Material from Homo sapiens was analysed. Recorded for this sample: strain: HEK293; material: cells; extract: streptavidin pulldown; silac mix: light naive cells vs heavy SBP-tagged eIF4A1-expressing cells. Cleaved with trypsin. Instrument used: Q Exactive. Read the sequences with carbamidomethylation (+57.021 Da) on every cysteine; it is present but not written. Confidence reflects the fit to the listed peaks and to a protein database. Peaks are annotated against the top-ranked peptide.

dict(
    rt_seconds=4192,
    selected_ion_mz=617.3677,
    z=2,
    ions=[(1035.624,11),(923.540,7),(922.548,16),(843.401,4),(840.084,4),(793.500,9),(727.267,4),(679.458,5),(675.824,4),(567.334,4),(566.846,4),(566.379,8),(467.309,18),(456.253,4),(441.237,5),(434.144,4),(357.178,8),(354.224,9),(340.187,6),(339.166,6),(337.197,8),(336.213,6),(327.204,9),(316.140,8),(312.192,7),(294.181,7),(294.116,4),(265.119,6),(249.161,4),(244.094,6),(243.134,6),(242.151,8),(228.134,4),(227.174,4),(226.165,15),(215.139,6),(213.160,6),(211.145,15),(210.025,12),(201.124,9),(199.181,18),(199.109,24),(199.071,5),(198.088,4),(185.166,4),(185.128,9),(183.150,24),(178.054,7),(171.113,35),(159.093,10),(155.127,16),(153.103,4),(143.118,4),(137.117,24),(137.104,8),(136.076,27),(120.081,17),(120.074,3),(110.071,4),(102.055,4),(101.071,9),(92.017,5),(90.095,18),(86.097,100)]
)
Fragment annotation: 155.13: y1; 226.17: y2; 354.22: y3; 467.31: y4; 566.38: y5; 679.46: y6; 793.50: y7; 922.55: y8; 1035.62: y9; 566.85: y10++; 199.11: b2; 312.19: b3; 441.24: b4; 137.12: y1-H2O; 336.21: y3-H2O; 337.20: y3-NH3; 294.18: b3-H2O; 171.11: a2; 183.15: internal PL-CO; 185.17: internal LV-CO; 211.15: internal PL; 213.16: internal LV; 215.14: internal LE-CO; 228.13: internal NL; 242.15: internal LQ; 243.13: internal LE; 244.09: internal EN; 327.20: internal NLV; 339.17: internal LEN-H2O; 340.19: internal PLE; 357.18: internal LEN; 86.10: Imm-L/I; 101.07: Imm-Q; 102.06: Imm-E
First choice: TPLENLVLQAK(+8)
Est. probability: 99%
Chemical formula: C49[13C]6H96N12[15N]2O17 | Explained intensity: 67% | Bonds covered: 10 of 10 | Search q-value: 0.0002 | Protein: ATP-dependent RNA helicase DHX30 (DHX30, Q7L2E3) | Taxon: Homo sapiens | Observed mass: 1232.721 Da | Order not shown by the fragments: none